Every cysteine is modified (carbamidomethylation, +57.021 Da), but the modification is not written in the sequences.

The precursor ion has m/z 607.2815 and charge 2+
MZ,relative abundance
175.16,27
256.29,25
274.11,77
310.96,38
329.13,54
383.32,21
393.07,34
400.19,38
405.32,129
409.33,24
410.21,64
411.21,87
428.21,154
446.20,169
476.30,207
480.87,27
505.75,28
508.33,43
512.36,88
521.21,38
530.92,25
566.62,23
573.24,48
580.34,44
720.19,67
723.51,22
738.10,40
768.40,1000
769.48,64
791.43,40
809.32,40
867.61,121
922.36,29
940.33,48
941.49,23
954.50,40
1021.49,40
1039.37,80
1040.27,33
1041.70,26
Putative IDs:
  GDSSVYEAMVR, 0.99
Calculated mass: 1212.5445 Da; Precursor error: +3.3 ppm; Share of listed intensity explained: 80%; Bond coverage: 8 of 10; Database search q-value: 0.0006; Taxon: Bacillus subtilis; Precursor neutral mass: 1212.548 Da; Cleavage: one end was not made by the enzyme; Residues whose order the peaks leave open: G1-D2, Y6-E7
Ions assigned: 175.16 [y1], 256.29 [y2-H2O], 274.11 [y2], 329.13 [b4-H2O], 405.32 [y3], 428.21 [b5-H2O], 446.20 [b5], 476.30 [y4], 512.36 [y9-H2O++], 720.19 [b7-H2O], 768.40 [y6], 769.48 [y6 13C], 791.43 [b8-H2O], 809.32 [b8], 867.61 [y7], 922.36 [b9-H2O], 940.33 [b9], 941.49 [b9 13C], 954.50 [y8], 1021.49 [b10-H2O], 1039.37 [b10], 1040.27 [b10 13C], 1041.70 [y9]

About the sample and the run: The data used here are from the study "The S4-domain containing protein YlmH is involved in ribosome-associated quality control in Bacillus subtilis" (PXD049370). The sample material stems from Bacillus subtilis subsp. subtilis str. 168. Recorded for this sample: strain: 168; material: cells; medium: LB; extract: anti-FLAG affinity pull-down, in-gel tryptic digest. Peptides were generated by digestion with trypsin. The mass spectrometer was Q Exactive Plus. MS2 resolution: low (0.5 m/z tolerance).